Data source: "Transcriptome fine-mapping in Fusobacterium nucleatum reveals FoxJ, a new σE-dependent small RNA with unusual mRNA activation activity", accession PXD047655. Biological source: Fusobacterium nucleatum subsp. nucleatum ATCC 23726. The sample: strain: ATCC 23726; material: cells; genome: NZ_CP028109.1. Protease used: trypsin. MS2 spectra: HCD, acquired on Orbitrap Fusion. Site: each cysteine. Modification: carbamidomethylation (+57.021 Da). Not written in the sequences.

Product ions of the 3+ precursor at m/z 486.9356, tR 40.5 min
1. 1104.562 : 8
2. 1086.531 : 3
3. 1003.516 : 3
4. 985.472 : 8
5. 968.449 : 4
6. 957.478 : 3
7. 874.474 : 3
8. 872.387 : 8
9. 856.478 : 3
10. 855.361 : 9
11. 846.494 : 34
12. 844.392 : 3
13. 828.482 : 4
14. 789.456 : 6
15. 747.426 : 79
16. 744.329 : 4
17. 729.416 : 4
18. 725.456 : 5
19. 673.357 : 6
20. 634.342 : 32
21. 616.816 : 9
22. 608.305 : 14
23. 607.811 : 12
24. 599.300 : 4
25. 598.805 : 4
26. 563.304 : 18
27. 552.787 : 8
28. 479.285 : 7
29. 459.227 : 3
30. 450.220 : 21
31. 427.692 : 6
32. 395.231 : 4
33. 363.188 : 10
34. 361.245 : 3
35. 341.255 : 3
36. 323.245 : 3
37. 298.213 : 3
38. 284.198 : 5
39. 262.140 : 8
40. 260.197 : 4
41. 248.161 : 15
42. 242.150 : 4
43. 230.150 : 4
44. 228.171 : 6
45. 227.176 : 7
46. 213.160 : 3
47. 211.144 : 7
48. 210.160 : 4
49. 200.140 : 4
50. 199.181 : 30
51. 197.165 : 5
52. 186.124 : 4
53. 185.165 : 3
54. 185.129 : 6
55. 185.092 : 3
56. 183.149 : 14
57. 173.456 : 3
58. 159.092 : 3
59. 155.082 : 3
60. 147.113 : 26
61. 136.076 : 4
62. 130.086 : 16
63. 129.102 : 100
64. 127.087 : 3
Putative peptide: IIQTENRNELTK, 0.99
PTMs: none
Elemental formula: C61H107N19O22
Calculated monoisotopic mass: 1457.7838 Da
Mass error: +0.8 ppm
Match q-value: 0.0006
Protein's organism: Fusobacterium nucleatum
Neutral mass: 1457.785 Da
Residues the ladder does not order: N6-E9
Identified fragments: y1-18 at 129.102 | y1-17 at 130.086 | y1 at 147.113 | a2 at 199.181 | b2 at 227.176 | y2-18 at 230.150 | y2 at 248.161 | y3 at 361.245 | y9^2 at 552.787 | y10-18^2 at 607.811 | y10-17^2 at 608.305 | y10^2 at 616.816 | y11^2 at 673.357 | y7 at 874.474 | y8 at 1003.516 | y9 at 1104.562